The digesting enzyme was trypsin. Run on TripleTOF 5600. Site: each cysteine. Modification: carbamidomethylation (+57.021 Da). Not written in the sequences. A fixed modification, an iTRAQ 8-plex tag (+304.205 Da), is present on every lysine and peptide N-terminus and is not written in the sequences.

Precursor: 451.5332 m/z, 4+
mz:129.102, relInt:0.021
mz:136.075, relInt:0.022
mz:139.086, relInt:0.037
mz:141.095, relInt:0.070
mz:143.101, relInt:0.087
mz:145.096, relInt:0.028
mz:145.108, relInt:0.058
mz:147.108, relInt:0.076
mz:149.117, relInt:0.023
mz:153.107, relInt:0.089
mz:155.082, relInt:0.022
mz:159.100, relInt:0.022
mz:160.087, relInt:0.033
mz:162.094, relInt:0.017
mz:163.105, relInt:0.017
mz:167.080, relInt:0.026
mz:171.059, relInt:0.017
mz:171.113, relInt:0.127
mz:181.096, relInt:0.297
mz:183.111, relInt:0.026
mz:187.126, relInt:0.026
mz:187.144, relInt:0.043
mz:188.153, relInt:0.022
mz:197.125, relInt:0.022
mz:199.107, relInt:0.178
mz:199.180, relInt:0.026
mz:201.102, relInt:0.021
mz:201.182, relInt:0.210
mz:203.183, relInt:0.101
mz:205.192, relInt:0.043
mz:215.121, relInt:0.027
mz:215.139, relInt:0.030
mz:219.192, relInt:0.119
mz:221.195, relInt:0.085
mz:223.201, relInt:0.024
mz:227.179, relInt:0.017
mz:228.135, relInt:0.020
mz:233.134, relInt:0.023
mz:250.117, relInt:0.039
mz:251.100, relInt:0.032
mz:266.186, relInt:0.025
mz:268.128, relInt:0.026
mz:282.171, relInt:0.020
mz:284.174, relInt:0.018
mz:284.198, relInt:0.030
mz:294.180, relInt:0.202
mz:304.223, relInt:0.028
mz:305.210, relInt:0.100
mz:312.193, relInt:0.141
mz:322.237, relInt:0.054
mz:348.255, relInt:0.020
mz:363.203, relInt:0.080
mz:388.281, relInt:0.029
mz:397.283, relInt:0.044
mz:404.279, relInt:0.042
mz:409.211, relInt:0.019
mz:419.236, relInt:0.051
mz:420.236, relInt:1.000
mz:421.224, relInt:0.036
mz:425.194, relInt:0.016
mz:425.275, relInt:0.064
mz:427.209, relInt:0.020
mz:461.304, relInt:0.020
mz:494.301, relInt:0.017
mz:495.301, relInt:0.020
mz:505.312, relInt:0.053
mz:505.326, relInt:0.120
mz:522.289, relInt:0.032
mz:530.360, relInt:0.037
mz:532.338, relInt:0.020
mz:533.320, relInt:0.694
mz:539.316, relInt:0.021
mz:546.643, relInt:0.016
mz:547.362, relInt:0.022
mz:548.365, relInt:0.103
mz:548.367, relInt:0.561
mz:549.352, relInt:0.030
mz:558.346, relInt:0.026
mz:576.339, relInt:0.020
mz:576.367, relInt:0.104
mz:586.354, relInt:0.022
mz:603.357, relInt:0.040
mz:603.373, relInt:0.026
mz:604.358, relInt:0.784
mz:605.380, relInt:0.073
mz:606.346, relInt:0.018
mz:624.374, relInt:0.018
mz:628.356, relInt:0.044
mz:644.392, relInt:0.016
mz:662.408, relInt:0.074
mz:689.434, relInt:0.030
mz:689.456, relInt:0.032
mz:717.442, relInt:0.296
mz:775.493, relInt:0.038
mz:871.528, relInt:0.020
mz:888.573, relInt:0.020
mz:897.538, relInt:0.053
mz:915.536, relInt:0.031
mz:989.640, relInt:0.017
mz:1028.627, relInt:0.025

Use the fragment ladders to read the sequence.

Precursor m/z = 451.5332, charge = 4+, neutral mass = 1802.104 Da.

In the y series, reading runs from the C-terminus and begins at water plus a proton (19.018):
y2 548.367: +529.349 = tentatively K(+304.21) + P, order unknown
y3 662.408: +114.041 = N
y4 775.493: +113.085 = L/I
y5 888.573: +113.080 = L/I
Whole peptide (MH+) minus the last y ion: 914.54 = an unassigned stretch

The b series is read from the N-terminus and starts from a proton (1.007):
b1 420.236: +419.229 = D with the terminal +304.21
b2 533.320: +113.084 = L/I
b3 604.358: +71.038 = A
b4 717.442: +113.084 = L/I
b6 915.536: +198.094 = tentatively P + T, order unknown
b7 1028.627: +113.091 = L/I

Together the steps give DLAL<198.094>LLN<529.349>, with each open stretch written as its mass. L = Leu or Ile.

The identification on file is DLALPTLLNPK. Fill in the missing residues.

PT weighs 198.100, for the gap of 198.094.
PK[iTRAQ8plex] weighs 529.353, for the gap of 529.349.
Its calculated mass is 1802.113 Da, and the precursor gives 1802.104.

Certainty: secure, 99%
Assignments: 171.113 int PT-CO, 181.096 int PT-H2O, 187.144 int TL-CO, 197.125 int TL-H2O, 199.107 int PT, 215.139 int TL, 305.210 tag ion, 420.236 b1, 425.275 int LPTL, 505.326 a2, 530.360 y2-H2O, 533.320 b2, 539.316 int PTLLN, 548.367 y2, 576.367 a3, 586.354 b3-H2O, 604.358 b3, 662.408 y3, 717.442 b4, 775.493 y4, 888.573 y5, 897.538 b6-H2O, 915.536 b6, 1028.627 b7